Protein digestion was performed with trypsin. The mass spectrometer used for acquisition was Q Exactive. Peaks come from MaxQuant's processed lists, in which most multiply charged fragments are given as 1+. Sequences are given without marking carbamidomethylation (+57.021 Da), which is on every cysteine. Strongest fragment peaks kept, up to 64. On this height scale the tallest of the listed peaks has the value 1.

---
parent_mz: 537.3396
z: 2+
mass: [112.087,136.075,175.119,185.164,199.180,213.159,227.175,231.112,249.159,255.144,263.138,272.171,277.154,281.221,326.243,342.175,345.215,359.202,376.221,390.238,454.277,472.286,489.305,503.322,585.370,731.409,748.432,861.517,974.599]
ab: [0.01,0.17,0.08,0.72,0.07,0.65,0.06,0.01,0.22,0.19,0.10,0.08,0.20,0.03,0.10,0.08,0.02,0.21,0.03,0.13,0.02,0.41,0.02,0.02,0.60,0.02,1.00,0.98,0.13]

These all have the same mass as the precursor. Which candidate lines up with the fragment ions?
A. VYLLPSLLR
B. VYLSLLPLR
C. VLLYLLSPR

Answer: C, VLLYLLSPR.

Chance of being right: 0.99
Annotated peaks: R-17 immonium (112.087) | Y immonium (136.075) | y1 (175.119) | a2 (185.164) | internal LL-28 (199.180) | b2 (213.159) | internal LL (227.175) | internal LY-28 (249.159) | y2-17 (255.144) | y2 (272.171) | internal LY (277.154) | b3 (326.243) | y3-17 (342.175) | y3 (359.202) | internal LLY (390.238) | y4-18 (454.277) | y4 (472.286) | b4 (489.305) | internal LLYL (503.322) | y5 (585.370) | y6-17 (731.409) | y6 (748.432) | y7 (861.517) | y8 (974.599)